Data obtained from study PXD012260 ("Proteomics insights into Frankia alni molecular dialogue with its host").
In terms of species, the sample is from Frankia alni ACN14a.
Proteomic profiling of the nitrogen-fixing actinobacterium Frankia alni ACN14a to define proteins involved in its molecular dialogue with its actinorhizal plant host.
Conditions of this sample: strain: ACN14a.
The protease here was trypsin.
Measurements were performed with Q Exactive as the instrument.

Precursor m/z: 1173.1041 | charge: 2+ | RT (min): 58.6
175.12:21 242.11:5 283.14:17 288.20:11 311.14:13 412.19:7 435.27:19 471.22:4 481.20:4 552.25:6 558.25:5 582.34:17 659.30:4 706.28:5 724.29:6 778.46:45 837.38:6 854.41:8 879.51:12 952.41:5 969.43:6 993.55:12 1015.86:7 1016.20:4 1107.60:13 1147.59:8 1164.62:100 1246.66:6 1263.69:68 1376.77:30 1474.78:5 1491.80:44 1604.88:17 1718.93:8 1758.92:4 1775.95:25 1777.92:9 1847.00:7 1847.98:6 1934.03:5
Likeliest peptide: FYTSAGNLDIVGNNTPVFFIR (confident, 99%)
Mods: none | Monoisotopic mass: 2344.1852 Da | Explained intensity: 92% | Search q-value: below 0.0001 | Protein: Catalase (katA, Q0RKZ4) | Position in protein: 123-143 | Observed mass: 2344.194 Da | Order not fixed by the main ion series: F1-Y2, P16-V17
Peak identities:
ion	m/z
y1	175.12
a2	283.14
y2	288.20
b2	311.14
b3	412.19
y3	435.27
b4-H2O	481.20
b5-H2O	552.25
y4	582.34
b7-NH3	724.29
y6	778.46
b8-NH3	837.38
b8	854.41
y7	879.51
b9-NH3	952.41
b9	969.43
y8	993.55
y9	1107.60
y10-NH3	1147.59
y10	1164.62
y11-NH3	1246.66
y11	1263.69
y12	1376.77
y13-NH3	1474.78
y13	1491.80
y14	1604.88
y15	1718.93
y16-NH3	1758.92
y16	1775.95
y17	1847.00
y18	1934.03